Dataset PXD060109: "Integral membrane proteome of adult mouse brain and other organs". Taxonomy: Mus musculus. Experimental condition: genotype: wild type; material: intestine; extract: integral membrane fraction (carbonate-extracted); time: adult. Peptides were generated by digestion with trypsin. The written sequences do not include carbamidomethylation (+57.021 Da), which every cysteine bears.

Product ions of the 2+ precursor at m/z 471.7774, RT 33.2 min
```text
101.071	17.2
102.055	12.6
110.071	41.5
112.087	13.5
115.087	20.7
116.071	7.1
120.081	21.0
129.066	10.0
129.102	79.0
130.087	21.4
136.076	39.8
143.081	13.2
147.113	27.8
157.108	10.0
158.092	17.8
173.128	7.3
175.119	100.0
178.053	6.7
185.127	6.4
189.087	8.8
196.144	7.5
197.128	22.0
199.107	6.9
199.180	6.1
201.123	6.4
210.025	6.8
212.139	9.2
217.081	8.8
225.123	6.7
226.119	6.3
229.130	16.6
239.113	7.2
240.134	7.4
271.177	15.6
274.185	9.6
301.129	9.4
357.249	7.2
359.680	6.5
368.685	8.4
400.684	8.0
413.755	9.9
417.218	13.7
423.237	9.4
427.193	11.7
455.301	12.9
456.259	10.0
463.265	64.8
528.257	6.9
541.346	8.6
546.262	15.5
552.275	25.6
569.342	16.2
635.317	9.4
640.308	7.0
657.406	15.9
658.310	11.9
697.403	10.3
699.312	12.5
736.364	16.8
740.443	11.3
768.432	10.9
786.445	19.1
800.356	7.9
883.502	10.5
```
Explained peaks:
mz,ion
175.119,y1+
657.406,y6+
786.445,y7+
456.259,b4+
569.342,b5+
697.403,b6+
768.432,b7+
157.108,y1-H2O+
158.092,y1-NH3+
229.130,y2-NH3+
541.346,a5+
740.443,a7+
463.265,parent-NH3++
101.071,imm(Q)
102.055,imm(E)
112.087,imm(R-NH3)
Candidate peptides:
#1 REGLIQAR - very high, 99%
Modified residues: none
Formula: C39H71N15O12
Monoisotopic mass: 941.5407 Da
Mass error: -0.4 ppm
Share of listed intensity explained: 35%
Bond coverage: 6 of 7
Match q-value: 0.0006
Taxon: Mus musculus